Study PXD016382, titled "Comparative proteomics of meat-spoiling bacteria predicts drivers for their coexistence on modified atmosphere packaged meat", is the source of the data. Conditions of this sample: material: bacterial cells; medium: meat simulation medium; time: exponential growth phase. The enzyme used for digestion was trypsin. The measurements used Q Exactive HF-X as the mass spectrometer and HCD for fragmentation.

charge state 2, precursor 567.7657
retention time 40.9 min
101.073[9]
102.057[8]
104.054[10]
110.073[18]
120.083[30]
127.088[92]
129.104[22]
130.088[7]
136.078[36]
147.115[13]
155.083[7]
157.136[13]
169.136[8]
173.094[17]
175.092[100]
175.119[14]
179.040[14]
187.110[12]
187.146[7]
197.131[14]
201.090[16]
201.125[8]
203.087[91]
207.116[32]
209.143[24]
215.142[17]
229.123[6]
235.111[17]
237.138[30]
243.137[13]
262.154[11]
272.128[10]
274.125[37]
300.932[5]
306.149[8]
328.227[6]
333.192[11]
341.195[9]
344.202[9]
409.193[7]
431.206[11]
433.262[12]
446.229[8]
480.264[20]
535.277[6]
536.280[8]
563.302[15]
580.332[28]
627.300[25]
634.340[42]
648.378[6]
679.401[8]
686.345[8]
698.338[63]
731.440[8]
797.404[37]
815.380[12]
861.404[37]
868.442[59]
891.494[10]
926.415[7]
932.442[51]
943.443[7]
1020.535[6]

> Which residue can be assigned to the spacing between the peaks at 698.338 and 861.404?
The gap equals 163.066 and corresponds to tyrosine (Y), which has a residue mass of 163.063.

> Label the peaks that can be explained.
175.119 is y1 +R, 262.154 is y2 +S, 333.192 is y3 +A, 480.264 is y4 +F, 627.300 is y5 +M[Oxidation], 698.338 is y6 +A, 861.404 is y7 +Y, 431.206 is y7^2+, 932.442 is y8 +A, 203.087 is b2 +AM, 274.125 is b3 +A, 563.302 is y5-CH4SO, 634.340 is y6-CH4SO, 797.404 is y7-CH4SO, 868.442 is y8-CH4SO, 175.092 is a2, 207.116 is int AY-CO, 235.111 is int AY, 306.149 is int AYA, 104.054 is immonium M, 120.083 is immonium F, 136.078 is immonium Y

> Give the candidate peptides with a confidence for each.
AMAYAM[Oxidation]FASR
Estimated probability: 99%
Also possible: none